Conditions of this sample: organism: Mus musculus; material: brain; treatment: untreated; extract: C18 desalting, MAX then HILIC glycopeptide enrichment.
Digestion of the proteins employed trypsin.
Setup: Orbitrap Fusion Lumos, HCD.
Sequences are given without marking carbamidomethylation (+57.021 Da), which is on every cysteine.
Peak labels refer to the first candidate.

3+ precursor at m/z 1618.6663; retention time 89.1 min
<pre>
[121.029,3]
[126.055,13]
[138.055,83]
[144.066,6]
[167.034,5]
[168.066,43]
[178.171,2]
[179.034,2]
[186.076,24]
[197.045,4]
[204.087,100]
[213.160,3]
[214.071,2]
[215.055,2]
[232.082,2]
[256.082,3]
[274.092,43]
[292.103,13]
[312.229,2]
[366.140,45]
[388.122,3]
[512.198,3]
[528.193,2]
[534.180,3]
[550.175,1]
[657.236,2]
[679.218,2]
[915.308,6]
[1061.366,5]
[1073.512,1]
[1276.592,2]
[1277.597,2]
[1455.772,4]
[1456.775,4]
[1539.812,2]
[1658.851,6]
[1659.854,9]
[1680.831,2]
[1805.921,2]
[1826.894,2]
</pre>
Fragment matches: 1073.512 -> y10 | 213.160 -> b2 | 312.229 -> b3 | 138.055 -> HexNAc fragment oxonium | 144.066 -> HexNAc fragment oxonium | 168.066 -> HexNAc-2H2O oxonium | 186.076 -> HexNAc-H2O oxonium | 204.087 -> HexNAc oxonium | 274.092 -> NeuAc-H2O oxonium | 292.103 -> NeuAc oxonium | 366.140 -> HexHexNAc oxonium | 512.198 -> HexHexNAcFuc oxonium | 528.193 -> Hex2HexNAc oxonium | 657.236 -> HexHexNAcNeuAc oxonium | 1455.772 -> Y0 | 1658.851 -> Y1 | 1456.775 -> Y0+i | 1659.854 -> Y1+i
Proposed peptides:
- VLVAPPSEEANTTK with an N-glycan of about 3397 Da, composition not settled, taking the precursor as the M+1 isotope peak (prob. 90%)